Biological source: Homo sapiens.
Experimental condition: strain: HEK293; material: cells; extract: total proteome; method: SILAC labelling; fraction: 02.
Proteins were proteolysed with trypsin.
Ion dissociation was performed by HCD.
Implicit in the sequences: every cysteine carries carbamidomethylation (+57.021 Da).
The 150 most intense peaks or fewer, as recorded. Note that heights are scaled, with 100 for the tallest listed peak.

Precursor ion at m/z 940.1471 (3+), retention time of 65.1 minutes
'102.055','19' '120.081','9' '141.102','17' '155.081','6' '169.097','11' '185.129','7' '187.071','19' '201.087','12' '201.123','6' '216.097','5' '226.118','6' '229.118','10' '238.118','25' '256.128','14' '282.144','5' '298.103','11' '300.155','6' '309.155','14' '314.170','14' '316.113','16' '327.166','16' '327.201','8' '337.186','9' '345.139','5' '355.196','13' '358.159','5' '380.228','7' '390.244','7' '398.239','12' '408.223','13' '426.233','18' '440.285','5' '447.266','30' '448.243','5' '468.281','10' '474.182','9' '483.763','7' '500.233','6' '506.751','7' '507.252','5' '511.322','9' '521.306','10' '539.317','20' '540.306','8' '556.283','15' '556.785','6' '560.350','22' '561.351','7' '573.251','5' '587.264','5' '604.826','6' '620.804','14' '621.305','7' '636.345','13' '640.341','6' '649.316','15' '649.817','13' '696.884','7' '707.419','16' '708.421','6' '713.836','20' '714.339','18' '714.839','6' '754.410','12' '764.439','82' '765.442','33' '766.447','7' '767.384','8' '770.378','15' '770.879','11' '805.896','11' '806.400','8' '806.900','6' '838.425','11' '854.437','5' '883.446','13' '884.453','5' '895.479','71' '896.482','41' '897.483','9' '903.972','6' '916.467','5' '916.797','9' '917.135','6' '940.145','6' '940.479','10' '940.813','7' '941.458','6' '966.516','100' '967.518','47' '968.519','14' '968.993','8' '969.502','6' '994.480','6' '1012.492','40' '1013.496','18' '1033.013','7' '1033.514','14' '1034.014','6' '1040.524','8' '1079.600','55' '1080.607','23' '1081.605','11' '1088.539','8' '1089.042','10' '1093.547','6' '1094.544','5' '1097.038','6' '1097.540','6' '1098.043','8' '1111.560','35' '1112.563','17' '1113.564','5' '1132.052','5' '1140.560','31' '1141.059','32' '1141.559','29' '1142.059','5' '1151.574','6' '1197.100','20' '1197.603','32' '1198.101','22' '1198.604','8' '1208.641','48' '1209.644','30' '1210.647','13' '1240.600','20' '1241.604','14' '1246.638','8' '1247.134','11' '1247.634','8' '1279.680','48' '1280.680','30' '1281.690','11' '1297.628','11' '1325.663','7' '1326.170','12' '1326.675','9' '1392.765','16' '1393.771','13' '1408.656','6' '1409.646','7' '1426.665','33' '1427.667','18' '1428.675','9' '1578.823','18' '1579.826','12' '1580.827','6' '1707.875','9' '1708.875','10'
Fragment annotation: y3 390.244, y4 447.266, y5 560.350, y6 707.419, y7 764.439, y8 895.479, y8 2+ 448.243, y9 966.516, y9 2+ 483.763, y10 1079.600, y10 2+ 540.306, y11 1208.641, y11 2+ 604.826, y12 1279.680, y12 2+ 640.341, y13 1392.765, y13 2+ 696.884, y15 1578.823, y16 1707.875, y16 2+ 854.437, y17 2+ 903.972, y19 2+ 1033.013, y20 2+ 1097.038, y21 2+ 1140.560, y22 2+ 1197.100, y23 2+ 1246.638, y25 2+ 1325.663, b2 169.097, b3 226.118, b4 327.166, b5 426.233, b6 539.317, b8 754.410, b9 883.446, b10 1012.492, b11 1111.560, b12 1240.600, b13 1297.628, b14 1426.665, y20-NH3 2+ 1088.539, b4-H2O 309.155, b5-H2O 408.223, b6-H2O 521.306, b10-H2O 994.480, b11-H2O 1093.547, b14-H2O 1408.656, b14-NH3 1409.646, a2 141.102, a5 398.239, a6 511.322, parent 3+ 940.145, internal LA 185.129, internal EG 187.071, internal AE 201.087, internal TV 201.123, internal SQ 216.097, internal EV 229.118, internal GEL-H2O 282.144, internal EGE-H2O 298.103, internal GEL 300.155, internal ELA 314.170, internal EGE 316.113, internal SQE 345.139, internal EEV 358.159, internal SQEE 474.182, E immonium 102.055, F immonium 120.081, y5 iso1 561.351, y6 iso1 708.421, y7 iso1 765.442, y7 iso2 766.447, b9 iso1 884.453, y8 iso1 896.482, y8 iso2 897.483, parent 3+ iso1 940.479, parent 3+ iso2 940.813, y9 iso1 967.518, y9 iso2 968.519, b10 iso1 1013.496, y19 2+ iso1 1033.514, y19 2+ iso2 1034.014, y10 iso1 1080.607, y10 iso2 1081.605, y20-NH3 2+ iso1 1089.042, b11-H2O iso1 1094.544, y20 2+ iso1 1097.540, y20 2+ iso2 1098.043, b11 iso1 1112.563, b11 iso2 1113.564, y21 2+ iso1 1141.059, y21 2+ iso2 1141.559, y21 2+ iso3 1142.059, y22 2+ iso1 1197.603, y22 2+ iso2 1198.101, y22 2+ iso3 1198.604, y11 iso1 1209.644, y11 iso2 1210.647, b12 iso1 1241.604, y23 2+ iso1 1247.134, y23 2+ iso2 1247.634, y12 iso1 1280.680, y12 iso2 1281.690, y25 2+ iso1 1326.170, y25 2+ iso2 1326.675, y13 iso1 1393.771, b14 iso1 1427.667, b14 iso2 1428.675, y15 iso1 1579.826, y15 iso2 1580.827, y16 iso1 1708.875
Suggested sequence: PAGTVLSQEEVEGELAELAMGFLGSRK [50%]; alternatively APGTVLSQEEVEGELAELAMGFLGSRK [20%]
The peaks leave doubt about the order of one residue pair.